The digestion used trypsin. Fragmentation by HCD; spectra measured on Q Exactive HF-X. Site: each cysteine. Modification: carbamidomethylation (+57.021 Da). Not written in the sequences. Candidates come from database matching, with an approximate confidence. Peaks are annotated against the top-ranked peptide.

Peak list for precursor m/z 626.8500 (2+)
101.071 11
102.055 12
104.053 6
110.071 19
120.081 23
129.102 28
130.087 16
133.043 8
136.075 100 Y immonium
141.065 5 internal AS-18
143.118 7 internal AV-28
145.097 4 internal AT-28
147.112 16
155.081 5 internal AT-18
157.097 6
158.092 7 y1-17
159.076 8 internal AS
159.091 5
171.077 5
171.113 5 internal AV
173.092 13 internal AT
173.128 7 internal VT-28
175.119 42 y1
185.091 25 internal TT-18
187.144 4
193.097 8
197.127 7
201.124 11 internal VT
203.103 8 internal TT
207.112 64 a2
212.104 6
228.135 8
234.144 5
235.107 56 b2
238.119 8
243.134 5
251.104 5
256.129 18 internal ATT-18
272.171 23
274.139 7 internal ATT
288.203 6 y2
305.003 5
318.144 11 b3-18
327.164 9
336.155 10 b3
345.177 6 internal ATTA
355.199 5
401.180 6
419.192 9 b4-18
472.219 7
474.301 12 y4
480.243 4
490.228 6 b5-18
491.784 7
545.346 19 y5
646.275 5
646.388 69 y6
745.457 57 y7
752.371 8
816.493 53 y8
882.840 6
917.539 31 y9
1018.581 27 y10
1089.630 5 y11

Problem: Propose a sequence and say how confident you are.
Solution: YATTAVTASVIR
Conf.: near certain

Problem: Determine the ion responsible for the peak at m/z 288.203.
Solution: m/z 288.203 is y2: the last 2 residues (IR), charge 1+.